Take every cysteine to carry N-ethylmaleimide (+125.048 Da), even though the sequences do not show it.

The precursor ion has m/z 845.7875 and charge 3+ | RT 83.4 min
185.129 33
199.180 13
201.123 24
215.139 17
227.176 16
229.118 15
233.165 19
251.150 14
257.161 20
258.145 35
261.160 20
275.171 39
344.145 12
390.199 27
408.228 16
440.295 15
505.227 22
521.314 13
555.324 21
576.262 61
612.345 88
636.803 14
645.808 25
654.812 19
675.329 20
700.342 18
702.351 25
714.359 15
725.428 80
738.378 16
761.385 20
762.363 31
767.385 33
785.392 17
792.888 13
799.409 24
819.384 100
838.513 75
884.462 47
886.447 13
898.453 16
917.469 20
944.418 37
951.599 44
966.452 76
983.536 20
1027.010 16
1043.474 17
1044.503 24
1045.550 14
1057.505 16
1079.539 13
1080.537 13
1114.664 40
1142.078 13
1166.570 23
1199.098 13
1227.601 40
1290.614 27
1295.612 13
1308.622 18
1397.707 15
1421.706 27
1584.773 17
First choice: K(+8.01)IEFDSASGTYTLYLIIGDATLK(+8.01)
ID confidence: 0.99
Modifications: a heavy SILAC label on K1 and a heavy SILAC label on K23
Monoisotopic mass: 2534.3491 Da
Error: -3.3 ppm
Intensity explained: 36%
Interpreted peaks: 440.295 = y4, 505.227 = internal IEFD, 555.324 = y5, 612.345 = y6, 645.808 = b12-H2O 2+, 654.812 = b12 2+, 702.351 = b13-H2O 2+, 725.428 = y7, 792.888 = b14 2+, 799.409 = b7, 838.513 = y8, 886.447 = b8, 951.599 = y9, 1044.503 = b10, 1114.664 = y10, 1290.614 = b12-H2O, 1308.622 = b12, 1421.706 = b13, 1584.773 = b14

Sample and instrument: The proteins were cleaved with trypsin. Which instrument and fragmentation? Q Exactive HF and HCD.